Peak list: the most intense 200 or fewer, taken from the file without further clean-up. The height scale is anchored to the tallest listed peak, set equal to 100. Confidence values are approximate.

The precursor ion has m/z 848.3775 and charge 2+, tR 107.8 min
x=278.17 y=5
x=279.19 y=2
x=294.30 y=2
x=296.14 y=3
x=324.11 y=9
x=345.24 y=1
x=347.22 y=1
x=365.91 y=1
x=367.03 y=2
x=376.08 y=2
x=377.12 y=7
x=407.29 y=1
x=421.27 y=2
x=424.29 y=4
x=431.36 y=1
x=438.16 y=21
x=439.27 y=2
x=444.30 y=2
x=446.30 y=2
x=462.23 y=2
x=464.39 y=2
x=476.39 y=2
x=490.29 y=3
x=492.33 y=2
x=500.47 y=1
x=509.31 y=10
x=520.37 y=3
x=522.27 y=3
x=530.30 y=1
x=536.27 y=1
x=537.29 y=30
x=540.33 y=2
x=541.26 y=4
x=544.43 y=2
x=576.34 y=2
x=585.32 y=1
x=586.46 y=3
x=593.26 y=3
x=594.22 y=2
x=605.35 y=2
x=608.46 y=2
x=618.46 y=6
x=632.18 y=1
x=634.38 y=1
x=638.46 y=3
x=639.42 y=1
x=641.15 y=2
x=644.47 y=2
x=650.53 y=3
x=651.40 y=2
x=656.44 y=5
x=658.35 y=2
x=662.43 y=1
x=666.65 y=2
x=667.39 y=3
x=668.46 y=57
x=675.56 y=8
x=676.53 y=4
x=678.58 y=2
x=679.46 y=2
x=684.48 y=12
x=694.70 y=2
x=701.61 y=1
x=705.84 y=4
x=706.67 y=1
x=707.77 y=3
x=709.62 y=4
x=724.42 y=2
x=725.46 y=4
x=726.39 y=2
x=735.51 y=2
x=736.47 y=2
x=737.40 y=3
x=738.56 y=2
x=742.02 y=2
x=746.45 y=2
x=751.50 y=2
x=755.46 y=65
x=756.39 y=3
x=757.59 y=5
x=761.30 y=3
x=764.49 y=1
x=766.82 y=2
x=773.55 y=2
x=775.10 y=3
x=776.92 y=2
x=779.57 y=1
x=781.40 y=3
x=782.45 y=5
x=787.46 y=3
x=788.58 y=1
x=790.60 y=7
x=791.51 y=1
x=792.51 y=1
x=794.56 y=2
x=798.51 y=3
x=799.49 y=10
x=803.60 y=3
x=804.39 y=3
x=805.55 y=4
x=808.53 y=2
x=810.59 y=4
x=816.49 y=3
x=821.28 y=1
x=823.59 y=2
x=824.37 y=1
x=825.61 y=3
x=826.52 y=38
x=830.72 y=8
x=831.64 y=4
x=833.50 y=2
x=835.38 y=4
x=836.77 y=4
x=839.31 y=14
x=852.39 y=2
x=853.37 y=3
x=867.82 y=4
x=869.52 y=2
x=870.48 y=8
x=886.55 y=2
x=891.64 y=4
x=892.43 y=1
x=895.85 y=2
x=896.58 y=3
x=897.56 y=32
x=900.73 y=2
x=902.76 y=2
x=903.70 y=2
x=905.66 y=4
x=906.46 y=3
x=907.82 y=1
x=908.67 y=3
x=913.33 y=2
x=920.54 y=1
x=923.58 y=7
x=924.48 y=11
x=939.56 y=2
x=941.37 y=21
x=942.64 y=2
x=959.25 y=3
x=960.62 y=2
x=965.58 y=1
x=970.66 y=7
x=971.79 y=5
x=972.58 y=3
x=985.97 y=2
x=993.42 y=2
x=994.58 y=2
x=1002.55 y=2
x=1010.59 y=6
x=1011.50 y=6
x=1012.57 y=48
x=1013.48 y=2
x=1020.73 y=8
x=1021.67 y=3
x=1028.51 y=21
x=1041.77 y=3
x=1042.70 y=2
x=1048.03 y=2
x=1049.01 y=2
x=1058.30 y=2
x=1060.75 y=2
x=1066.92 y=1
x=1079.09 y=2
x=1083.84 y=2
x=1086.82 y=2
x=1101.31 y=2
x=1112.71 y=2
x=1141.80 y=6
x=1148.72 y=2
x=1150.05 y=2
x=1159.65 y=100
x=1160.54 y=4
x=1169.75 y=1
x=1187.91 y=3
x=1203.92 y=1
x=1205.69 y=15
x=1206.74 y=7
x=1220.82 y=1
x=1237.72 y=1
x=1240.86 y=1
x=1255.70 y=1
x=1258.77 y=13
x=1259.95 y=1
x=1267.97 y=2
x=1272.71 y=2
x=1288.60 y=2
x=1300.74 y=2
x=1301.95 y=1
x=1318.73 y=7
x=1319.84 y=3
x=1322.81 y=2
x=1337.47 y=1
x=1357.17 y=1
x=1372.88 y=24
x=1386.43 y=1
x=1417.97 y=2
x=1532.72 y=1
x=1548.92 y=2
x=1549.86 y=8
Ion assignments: 424.29: y(4), 668.46: y(6), 755.46: y(7), 826.52: y(8), 897.56: y(9), 1012.57: y(10), 1159.65: y(11), 1258.77: y(12), 1372.88: y(13), 324.11: b(2), 438.16: b(3), 537.29: b(4), 684.48: b(5), 799.49: b(6), 870.48: b(7), 941.37: b(8), 1028.51: b(9), 1272.71: b(11), 1549.86: b(14), 808.53: y(8)-H2O, 421.27: b(3)-NH3, 520.37: b(4)-NH3, 667.39: b(5)-NH3, 781.40: b(6)-H2O, 782.45: b(6)-NH3, 852.39: b(7)-H2O, 853.37: b(7)-NH3, 924.48: b(8)-NH3, 1010.59: b(9)-H2O, 1011.50: b(9)-NH3, 296.14: a(2), 509.31: a(4), 656.44: a(5), 839.31: p-H2O++, 439.27: b(3) 13C, 756.39: y(7) 13C, 1013.48: y(10) 13C, 1160.54: y(11) 13C, 1259.95: y(12) 13C
Peptide call: C(cam)YNVFDAASPFGGYK
P(correct): 0.99
PTMs: carbamidomethylation on C1
Chemical formula: C78H106N18O23S
Precursor error: +0.3 ppm
Protein match: Putative aldehyde dehydrogenase DhaS (dhaS, O34660)
Organism: Bacillus subtilis
Neutral mass: 1694.740 Da
Specificity: one end was not made by the enzyme

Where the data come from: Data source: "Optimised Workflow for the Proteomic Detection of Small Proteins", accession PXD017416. The sample originates from Bacillus subtilis subsp. subtilis str. 168. Conditions of this sample: strain: 168 trp+; material: cells; extract: trypsin digest; method: LTQ Orbitrap Elite, CID. Proteins were digested with trypsin. How were the ions fragmented? By CID. Fragment tolerance: 0.5 m/z.